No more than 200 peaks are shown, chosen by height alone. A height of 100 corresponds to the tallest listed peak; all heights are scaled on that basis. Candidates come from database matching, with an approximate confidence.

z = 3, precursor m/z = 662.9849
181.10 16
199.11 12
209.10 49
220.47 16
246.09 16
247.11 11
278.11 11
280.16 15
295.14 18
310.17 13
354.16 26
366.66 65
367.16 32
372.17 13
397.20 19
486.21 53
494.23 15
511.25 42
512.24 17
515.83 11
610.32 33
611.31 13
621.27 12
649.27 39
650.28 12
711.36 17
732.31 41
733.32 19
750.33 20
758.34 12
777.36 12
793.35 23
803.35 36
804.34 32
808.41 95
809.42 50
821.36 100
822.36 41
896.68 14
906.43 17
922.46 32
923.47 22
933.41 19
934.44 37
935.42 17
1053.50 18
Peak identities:
310.17	y2
397.20	y3
199.11	y3^2
511.25	y4
610.32	y5
711.36	y6
808.41	y7
922.46	y8
1053.50	y9
209.10	b2
372.17	b3
486.21	b4
649.27	b5
750.33	b6
821.36	b7
934.44	b8
494.23	y4-17
354.16	b3-18
732.31	b6-18
366.66	b6-18^2
367.16	b6-17^2
803.35	b7-18
804.34	b7-17
621.27	a5
793.35	a7
246.09	int MN
278.11	int YN
923.47	y8 isotope
What it could be:
1) HAYNYTAIMNPTVNSYK, 99%
PTMs: none; Elemental formula: C89H131N23O27S; Theoretical neutral mass: 1985.9305 Da; Error: +1.2 ppm; Share of listed intensity explained: 74%; Bond coverage: 14 of 16; From protein: Glutamine synthetase (glnA, A0A0H2UNQ5); Protein positions: 285-301; Observed mass: 1985.933 Da; Order not fixed by the main ion series: H1-A2, Y16-K17

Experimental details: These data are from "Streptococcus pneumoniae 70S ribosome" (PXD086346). Species sampled: Streptococcus pneumoniae TIGR4. The study checks for ribosomal protein bL27 and its N-terminal processing in purified 70S ribosomes of Streptococcus pneumoniae. Ribosomes from wild-type TIGR4 are compared with those from a TIGR4 mutant lacking the Prp protease, one run each. Sample details: strain: TIGR4; material: purified 70S ribosome; extract: in-gel trypsin digest, three gel slices. Proteolytic enzyme: trypsin. Analysis was carried out on Q Exactive HF.